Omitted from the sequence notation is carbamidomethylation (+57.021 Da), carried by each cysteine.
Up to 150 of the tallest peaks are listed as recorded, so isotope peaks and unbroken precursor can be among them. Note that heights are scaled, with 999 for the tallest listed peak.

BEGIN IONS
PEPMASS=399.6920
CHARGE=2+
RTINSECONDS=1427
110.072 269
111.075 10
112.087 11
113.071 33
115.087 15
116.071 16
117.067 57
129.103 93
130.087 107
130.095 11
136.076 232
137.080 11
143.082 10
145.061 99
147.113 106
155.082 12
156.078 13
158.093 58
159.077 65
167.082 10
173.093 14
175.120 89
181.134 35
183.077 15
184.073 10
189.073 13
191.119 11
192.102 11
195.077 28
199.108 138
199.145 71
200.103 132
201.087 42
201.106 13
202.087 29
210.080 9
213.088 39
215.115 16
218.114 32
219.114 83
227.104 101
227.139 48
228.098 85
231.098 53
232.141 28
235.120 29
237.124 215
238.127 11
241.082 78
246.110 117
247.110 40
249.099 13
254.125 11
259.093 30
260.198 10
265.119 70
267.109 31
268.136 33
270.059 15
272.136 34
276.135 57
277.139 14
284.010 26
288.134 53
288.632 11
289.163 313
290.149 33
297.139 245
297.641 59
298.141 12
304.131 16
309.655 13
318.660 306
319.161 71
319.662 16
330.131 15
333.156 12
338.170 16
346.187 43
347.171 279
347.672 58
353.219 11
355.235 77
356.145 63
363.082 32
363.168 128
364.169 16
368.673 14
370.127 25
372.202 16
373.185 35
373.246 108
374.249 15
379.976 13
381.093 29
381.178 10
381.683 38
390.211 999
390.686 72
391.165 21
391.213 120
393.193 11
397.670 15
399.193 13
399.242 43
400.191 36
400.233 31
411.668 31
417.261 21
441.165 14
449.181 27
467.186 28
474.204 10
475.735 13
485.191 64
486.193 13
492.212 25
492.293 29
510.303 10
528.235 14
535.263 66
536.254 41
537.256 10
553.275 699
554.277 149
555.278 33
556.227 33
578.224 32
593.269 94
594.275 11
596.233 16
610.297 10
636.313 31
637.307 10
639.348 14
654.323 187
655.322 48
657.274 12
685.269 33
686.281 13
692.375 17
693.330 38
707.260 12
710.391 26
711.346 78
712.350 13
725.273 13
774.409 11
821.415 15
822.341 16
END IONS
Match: SGTYTGGR (99%)
Modifications: none | Chemical formula: C32H51N11O13 | Monoisotopic mass: 797.3668 Da | Mass error: +3.3 ppm | Intensity explained: 57% | Protein match: Protein-glutamine gamma-glutamyltransferase E (TGM3, Q08188) | Measured neutral mass: 797.369 Da | Order taken from the database: none
Peak assignments:
175.12  y1
232.14  y2
289.16  y3
390.21  y4
553.28  y5
654.32  y6
711.35  y7
145.06  b2
246.11  b3
158.09  y1-NH3
215.12  y2-NH3
272.14  y3-NH3
372.20  y4-H2O
373.19  y4-NH3
535.26  y5-H2O
536.25  y5-NH3
268.14  y5-H2O++
636.31  y6-H2O
318.66  y6-H2O++
693.33  y7-H2O
347.17  y7-H2O++
228.10  b3-H2O
391.17  b4-H2O
492.21  b5-H2O
117.07  a2
218.11  a3
390.69  precursor-H2O++
159.08  int(GT)
237.12  int(TY-CO)
247.11  int(TY-H2O)
265.12  int(TY)
112.09  immonium R-NH3
136.08  immonium Y
137.08  immonium Y iso1
238.13  int(TY-CO) iso1
319.16  y6-H2O++ iso1
319.66  y6-H2O++ iso2
347.67  y7-H2O++ iso1
391.21  y4 iso1
537.26  y5-NH3 iso1
554.28  y5 iso1
555.28  y5 iso2
655.32  y6 iso1
712.35  y7 iso1

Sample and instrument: Origin (species): Homo sapiens. MS2 fragmentation method: HCD.